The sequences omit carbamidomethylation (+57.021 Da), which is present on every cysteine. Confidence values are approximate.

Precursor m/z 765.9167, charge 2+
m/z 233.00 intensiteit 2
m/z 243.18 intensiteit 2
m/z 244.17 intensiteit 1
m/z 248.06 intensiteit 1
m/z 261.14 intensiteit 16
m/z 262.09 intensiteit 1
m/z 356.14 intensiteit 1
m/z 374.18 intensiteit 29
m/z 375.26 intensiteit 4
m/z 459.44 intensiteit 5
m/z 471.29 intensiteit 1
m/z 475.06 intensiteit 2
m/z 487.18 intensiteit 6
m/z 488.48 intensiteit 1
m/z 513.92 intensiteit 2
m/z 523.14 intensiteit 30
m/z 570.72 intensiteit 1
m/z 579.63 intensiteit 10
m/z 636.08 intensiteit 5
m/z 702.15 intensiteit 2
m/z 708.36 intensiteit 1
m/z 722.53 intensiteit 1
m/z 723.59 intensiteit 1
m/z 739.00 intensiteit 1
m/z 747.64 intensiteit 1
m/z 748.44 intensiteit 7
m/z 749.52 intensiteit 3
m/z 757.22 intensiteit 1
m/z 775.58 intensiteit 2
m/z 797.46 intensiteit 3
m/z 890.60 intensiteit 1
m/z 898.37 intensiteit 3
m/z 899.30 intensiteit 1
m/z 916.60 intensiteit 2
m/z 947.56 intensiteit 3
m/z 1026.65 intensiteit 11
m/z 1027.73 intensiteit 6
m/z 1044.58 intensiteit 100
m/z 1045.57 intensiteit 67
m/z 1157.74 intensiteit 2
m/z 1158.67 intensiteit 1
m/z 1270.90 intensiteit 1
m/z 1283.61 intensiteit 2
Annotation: y7 = 775.58; y9 = 947.56; y10 = 1044.58; y10^2 = 523.14; y11 = 1157.74; y11^2 = 579.63; y12^2 = 636.08; b2 = 261.14; b3 = 374.18; b4 = 487.18; y10-18 = 1026.65; y10-18^2 = 513.92; b2-18 = 243.18; b3-18 = 356.14; a2 = 233.00; b3+i = 375.26; y10-18+i = 1027.73; y10+i = 1045.57; y11+i = 1158.67
Top hit: MEIIPGDGKQTLTK
Estimated confidence: 99%
Not ruled out: none in contention
Modified residues: none
Error: +4.3 ppm
Matched intensity: 87%
Bonds covered: 5 of 13
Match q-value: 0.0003

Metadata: Recorded for this sample: material: root nodule bacteroids. The proteins were cleaved with trypsin. Acquired on LTQ Orbitrap with CID. Fragment m/z values are accurate only to about 0.5.